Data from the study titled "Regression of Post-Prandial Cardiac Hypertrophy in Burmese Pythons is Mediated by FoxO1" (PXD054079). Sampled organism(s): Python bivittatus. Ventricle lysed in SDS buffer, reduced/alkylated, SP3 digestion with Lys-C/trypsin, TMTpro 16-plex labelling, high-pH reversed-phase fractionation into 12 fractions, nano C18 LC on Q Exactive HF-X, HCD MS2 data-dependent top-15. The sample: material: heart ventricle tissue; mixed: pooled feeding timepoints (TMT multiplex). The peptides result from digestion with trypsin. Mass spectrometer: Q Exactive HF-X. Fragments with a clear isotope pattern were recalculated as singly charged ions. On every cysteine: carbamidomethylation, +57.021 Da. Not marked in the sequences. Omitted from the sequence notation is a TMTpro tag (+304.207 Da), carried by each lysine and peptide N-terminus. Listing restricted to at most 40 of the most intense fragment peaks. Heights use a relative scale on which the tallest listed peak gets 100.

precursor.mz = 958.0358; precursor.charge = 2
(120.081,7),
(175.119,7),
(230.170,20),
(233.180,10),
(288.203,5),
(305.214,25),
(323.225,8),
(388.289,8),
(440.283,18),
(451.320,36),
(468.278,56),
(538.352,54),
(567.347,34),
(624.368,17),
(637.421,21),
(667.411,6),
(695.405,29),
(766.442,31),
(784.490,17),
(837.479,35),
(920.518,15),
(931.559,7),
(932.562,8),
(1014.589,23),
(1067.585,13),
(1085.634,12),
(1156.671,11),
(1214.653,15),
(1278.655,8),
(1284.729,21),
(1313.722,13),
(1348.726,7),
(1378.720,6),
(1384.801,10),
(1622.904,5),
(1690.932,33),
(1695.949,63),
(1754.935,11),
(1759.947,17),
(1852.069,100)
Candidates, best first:
1) YVGAAAM(ox)FFVSK, 0.99
Modified residues: oxidation on M7
Chemical formula: C78[13C]14H141N15[15N]4O22S
Monoisotopic mass: 1914.0570 Da
Bonds covered: 11 of 11
Neutral mass: 1914.057 Da
Annotated peaks:
y1 +K: 451.320
y2 +S: 538.352
y3 +V: 637.421
y4 +F: 784.490
y5 +F: 931.559
y10: 1348.726
b1 +Y: 468.278
b2 +V: 567.347
b3 +G: 624.368
b4 +A: 695.405
b5 +A: 766.442
b6 +A: 837.479
b9 +M(ox)FF: 1278.655
y6-CH4SO: 1014.589
y7-CH4SO: 1085.634
y8-CH4SO: 1156.671
y10-CH4SO: 1284.729
b7-CH4SO: 920.518
b8-CH4SO: 1067.585
b9-CH4SO: 1214.653
b10-CH4SO: 1313.722
a1: 440.283
a4: 667.411
F immonium: 120.081
cleaved tag: 305.214
y5 isotope: 932.562